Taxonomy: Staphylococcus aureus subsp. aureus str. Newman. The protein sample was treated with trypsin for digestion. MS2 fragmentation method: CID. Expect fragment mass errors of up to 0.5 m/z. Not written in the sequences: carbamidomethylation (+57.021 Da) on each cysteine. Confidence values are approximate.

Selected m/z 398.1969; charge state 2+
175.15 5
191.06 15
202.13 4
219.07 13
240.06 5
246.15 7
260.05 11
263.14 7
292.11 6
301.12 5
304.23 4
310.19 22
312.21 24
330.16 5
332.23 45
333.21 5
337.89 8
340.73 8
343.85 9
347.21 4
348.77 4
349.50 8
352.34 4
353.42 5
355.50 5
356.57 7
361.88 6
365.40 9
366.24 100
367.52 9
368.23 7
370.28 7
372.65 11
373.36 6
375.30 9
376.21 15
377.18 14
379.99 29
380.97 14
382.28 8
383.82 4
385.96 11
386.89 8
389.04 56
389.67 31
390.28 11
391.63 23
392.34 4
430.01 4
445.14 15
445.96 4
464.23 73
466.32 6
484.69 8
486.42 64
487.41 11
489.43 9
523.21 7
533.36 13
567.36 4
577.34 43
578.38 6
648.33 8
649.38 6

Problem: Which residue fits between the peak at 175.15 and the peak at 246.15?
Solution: For a gap of 71.00, the match is alanine (A), with residue mass 71.04.

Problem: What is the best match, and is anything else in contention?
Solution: M[Oxidation]AIAM[Oxidation]AR
How sure: confident, 98%

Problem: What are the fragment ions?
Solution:
mz,ion
175.15,y1
191.06,a2
219.07,b2
246.15,y2
304.23,a3
332.23,b3
375.30,y3-H2O or a4
376.21,y3-NH3
389.04,precursor-H2O^2+
464.23,y4
577.34,y5
578.38,y5 isotope
648.33,y6

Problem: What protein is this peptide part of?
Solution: Inosine-5'-monophosphate dehydrogenase (guaB, P65169), residues 59 to 65.

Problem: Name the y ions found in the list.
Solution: y1, y2, y4, y5 and y6.

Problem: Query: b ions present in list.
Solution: b2 and b3.

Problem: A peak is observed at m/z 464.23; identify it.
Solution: For m/z 464.23, the assignment is y4: the last 4 residues (AMAR), charge 1+.